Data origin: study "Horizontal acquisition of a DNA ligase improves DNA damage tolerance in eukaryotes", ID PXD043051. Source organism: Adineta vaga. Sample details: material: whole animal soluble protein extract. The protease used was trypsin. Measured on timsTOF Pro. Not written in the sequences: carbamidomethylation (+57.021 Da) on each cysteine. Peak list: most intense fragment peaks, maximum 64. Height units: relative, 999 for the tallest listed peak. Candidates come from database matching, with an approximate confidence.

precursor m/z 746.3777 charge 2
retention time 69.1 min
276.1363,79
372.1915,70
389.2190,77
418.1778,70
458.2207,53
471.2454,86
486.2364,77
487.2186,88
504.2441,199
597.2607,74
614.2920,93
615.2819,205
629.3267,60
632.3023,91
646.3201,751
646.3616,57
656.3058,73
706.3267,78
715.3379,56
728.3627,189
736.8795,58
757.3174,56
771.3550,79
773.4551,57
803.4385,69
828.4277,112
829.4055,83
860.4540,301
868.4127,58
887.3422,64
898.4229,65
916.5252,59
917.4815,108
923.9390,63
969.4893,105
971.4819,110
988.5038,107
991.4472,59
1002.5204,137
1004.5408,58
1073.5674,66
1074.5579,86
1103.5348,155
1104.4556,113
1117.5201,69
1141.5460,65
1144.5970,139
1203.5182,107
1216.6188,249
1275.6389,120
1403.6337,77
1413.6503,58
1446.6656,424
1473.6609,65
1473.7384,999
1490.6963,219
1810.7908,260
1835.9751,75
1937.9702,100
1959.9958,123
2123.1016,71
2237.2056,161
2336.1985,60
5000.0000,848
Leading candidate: QFLDQITPSEWK, good
Precursor error: +0.2 ppm | Bond coverage: 5 of 11 | Measured neutral mass: 1490.741 Da
Assignments: 646.3201 [y5] | 860.4540 [y7] | 1216.6188 [y10] | 615.2819 [b5-NH3] | 504.2441 [b4] | 728.3627 [b6-NH3] | 1103.5348 [y9] | 828.4277 [b7-H2O] | 971.4819 [y8-NH3] | 988.5038 [y8] | 614.2920 [b5-H2O] | 632.3023 [b5] | 487.2186 [b4-NH3] | 829.4055 [b7-NH3] | 276.1363 [b2] | 486.2364 [b4-H2O] | 389.2190 [b3] | 372.1915 [b3-NH3] | 1141.5460 [b10-H2O] | 458.2207 [int(DQIT)]